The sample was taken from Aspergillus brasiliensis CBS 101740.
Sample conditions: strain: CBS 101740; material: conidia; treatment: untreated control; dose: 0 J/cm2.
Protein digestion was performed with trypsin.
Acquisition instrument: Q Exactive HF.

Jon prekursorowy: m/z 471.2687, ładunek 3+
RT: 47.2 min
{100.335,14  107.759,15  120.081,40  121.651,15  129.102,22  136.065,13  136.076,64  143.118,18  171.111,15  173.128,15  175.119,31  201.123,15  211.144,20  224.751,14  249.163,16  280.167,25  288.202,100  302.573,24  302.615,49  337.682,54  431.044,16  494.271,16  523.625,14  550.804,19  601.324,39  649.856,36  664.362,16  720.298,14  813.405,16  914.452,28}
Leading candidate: IPTLVVDDRDLR (99%)
Modified residues: none
Error: +0.8 ppm
Cleavages seen: 8 of 11
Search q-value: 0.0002
Source protein: TRUD domain-containing protein (ASPBRDRAFT_118966, A0A1L9USK5)
Location: 175-186
Organism: Aspergillus brasiliensis
Fragment annotation:
175.119 → y1
211.144 → b2
280.167 → y4++
288.202 → y2
337.682 → y5++
494.271 → y8++
550.804 → y9++
601.324 → y10++
649.856 → y11++